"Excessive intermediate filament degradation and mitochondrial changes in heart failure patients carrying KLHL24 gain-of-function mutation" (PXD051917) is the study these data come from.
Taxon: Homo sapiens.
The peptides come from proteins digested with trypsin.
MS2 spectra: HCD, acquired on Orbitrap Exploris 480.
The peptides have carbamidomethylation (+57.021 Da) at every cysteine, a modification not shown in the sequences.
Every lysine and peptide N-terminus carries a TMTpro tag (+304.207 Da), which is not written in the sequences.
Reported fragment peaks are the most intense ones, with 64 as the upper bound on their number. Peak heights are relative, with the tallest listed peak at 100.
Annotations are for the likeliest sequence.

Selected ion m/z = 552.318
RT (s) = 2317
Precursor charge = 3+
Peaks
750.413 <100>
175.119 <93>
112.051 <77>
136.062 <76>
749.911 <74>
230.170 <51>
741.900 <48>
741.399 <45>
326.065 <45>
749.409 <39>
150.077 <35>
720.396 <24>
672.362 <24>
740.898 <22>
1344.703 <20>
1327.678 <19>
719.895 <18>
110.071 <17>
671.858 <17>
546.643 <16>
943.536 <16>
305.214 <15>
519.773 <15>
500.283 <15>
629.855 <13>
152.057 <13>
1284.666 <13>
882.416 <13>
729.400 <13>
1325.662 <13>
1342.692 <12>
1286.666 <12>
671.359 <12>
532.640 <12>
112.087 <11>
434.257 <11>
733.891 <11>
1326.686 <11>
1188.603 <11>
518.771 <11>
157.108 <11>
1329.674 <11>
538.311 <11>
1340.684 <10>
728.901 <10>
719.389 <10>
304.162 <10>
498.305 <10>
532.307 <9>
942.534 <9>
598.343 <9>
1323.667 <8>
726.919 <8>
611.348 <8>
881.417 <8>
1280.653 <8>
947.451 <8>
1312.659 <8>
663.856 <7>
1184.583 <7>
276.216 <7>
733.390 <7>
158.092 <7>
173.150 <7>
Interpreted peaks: 175.119 [y1 +R]; 304.162 [y2 +E]; 611.348 [y7^2]; 434.257 [b1 +E]; 498.305 [b3^2 +KE]; 598.343 [b5^2 +AE]; 157.108 [y1-H2O]; 158.092 [y1-NH3]; 546.643 [p-NH3^3]; 112.087 [immonium R-NH3]; 305.214 [whole tag]
Best hit: EKEAERER (85%)
Formula: C57[13C]14H121N17[15N]4O23; Theoretical neutral mass: 1653.9295 Da; Cleavages seen: 5 of 7; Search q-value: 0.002; Source protein: Apoptotic chromatin condensation inducer in the nucleus (ACIN1, Q9UKV3); Organism: Homo sapiens